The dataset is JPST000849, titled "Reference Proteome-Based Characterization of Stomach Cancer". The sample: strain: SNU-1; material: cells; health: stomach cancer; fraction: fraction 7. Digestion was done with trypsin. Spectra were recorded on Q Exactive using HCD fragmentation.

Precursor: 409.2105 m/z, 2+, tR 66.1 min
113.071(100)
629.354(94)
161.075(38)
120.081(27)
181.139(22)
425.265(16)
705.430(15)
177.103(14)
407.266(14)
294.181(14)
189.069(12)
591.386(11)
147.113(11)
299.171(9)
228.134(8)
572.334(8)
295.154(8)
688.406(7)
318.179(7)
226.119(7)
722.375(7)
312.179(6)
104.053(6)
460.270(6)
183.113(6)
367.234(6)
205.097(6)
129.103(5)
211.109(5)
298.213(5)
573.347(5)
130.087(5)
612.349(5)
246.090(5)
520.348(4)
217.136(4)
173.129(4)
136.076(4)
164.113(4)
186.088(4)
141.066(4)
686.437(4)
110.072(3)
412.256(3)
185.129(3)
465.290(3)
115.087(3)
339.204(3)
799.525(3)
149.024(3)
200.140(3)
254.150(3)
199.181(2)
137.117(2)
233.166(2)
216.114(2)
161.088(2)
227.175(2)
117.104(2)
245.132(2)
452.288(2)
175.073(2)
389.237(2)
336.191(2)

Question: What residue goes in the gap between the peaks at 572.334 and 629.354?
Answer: The gap comes to 57.020. The residue that fits is glycine (G), residue mass 57.021.

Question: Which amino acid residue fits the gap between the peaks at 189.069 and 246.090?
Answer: The separation is 57.021, consistent with glycine (G) at residue mass 57.021.

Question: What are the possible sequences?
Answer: {"GMGFLMR[Label:13C(6)]": 0.99}

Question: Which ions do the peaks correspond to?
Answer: 104.053 imm M, 120.081 imm F, 161.075 a2, 164.113 y1-17, 177.103 int. GF-28, 181.139 y1, 189.069 b2, 205.097 int. GF, 217.136 int. LM-28, 245.132 int. LM, 246.090 b3, 295.154 y2-17, 312.179 y2, 318.179 int. GFL, 425.265 y3, 572.334 y4, 629.354 y5